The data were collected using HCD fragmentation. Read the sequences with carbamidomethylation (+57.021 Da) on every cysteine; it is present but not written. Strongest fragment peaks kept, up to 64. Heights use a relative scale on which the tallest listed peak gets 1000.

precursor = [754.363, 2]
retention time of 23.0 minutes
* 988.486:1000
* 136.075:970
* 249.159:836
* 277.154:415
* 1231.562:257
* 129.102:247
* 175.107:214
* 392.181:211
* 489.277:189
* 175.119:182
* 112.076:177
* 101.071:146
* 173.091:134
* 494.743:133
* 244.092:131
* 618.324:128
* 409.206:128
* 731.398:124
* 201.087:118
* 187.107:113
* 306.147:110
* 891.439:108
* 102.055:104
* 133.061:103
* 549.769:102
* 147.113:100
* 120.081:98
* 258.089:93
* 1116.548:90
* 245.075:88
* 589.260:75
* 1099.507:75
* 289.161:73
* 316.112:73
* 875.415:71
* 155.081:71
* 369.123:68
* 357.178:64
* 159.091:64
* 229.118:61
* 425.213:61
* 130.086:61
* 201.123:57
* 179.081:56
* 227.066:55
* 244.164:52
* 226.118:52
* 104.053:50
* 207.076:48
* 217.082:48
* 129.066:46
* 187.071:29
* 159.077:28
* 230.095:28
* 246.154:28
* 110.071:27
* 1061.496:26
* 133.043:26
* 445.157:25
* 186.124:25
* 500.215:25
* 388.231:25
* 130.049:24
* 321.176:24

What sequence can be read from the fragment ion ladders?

Precursor m/z = 754.363, charge = 2+, neutral mass = 1506.711 Da.

y series, read from the C-terminus, starting from water plus a proton (19.018):
y1 175.119: +156.101 = R
y2 289.161: +114.042 = N
y3 388.231: +99.070 = V
y4 489.277: +101.046 = T
y5 618.324: +129.047 = E
y6 731.398: +113.074 = L/I
y7 891.439: +160.041 = C(+57.02)
y8 988.486: +97.047 = P
y9 1116.548: +128.062 = Q
y10 1231.562: +115.014 = D
Beyond the last y ion, up to the whole peptide (MH+): 276.16 = maybe L/I + Y; order not shown

b fragments, read from the N-terminus, starting with one proton (1.007):
b2 277.154: +276.147 = maybe L/I + Y; order not shown
b3 392.181: +115.027 = D

Together the steps give [276.147 Da]DQPCLETVNR, with each open stretch written as its mass. L is written for L/I.

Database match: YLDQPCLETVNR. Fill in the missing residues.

276.147 Da is YL, whose residues add up to 276.147.
Calculated mass 1506.714 Da; observed 1506.711 Da.

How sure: 0.99
Annotation: imm. Q 101.071 | imm. E 102.055 | imm. C(cam) 133.043 | imm. Y 136.075 | y1+ 175.119 | int TV 201.123 | int QP 226.118 | int LD 229.118 | int PC-CO 230.095 | int DQ 244.092 | a2+ 249.159 | int PC 258.089 | b2+ 277.154 | y2+ 289.161 | int LDQ 357.178 | y3+ 388.231 | b3+ 392.181 | y4+ 489.277 | y8++ 494.743 | int PCLE 500.215 | y9-H2O++ 549.769 | y5+ 618.324 | y6+ 731.398 | y7+ 891.439 | y8+ 988.486 | y9-NH3+ 1099.507 | y9+ 1116.548 | y10+ 1231.562